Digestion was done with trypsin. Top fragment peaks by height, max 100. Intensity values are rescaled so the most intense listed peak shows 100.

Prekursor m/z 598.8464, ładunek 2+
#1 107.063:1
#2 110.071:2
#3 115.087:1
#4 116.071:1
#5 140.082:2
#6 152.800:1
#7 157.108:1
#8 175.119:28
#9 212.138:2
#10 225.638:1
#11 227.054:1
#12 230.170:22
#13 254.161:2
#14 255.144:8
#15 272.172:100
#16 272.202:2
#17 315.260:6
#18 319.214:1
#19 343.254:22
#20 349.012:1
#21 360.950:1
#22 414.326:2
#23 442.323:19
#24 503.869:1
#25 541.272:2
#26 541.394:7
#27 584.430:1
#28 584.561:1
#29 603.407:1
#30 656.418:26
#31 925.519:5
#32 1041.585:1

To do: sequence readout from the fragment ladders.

Precursor m/z 598.8464, charge 2+, neutral mass 1195.678 Da.

Stepping through the y ions from the C-terminus, beginning from water plus a proton (19.018):
y1 175.119: +156.101 = R
y2 272.172: +97.053 = P
y? 541.272: +269.100 = unidentified residues
Last y ion to whole peptide (MH+): 655.41 = unidentified residues

b series, N-terminal residue first, counted from a proton (1.007):
b1 343.254: +342.247 = L/I with the terminal +229.16
b2 442.323: +99.069 = V
b3 541.394: +99.071 = V
b4 656.418: +115.024 = D
b? 925.519: +269.101 = unidentified residues
(MH+ - H2O) less the final b ion: 253.16 = a gap that could be P + R

Together the steps give [+229.1629]-LVVD{269.101}PR, with each open stretch written as its mass. Mass does not tell L from I, so L stands for either.

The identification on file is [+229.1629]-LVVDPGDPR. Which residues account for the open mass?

Gap 269.101 -> PGD (269.101)
Peptide mass: 1195.676 Da (calculated).

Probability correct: 0.99
Peak annotations: 157.108 [y1-H2O], 175.119 [y1], 230.170 [whole tag], 254.161 [y2-H2O], 255.144 [y2-NH3], 272.172 [y2], 315.260 [a1], 343.254 [b1], 414.326 [a2], 442.323 [b2], 541.272 [y5], 541.394 [b3], 656.418 [b4], 925.519 [b7]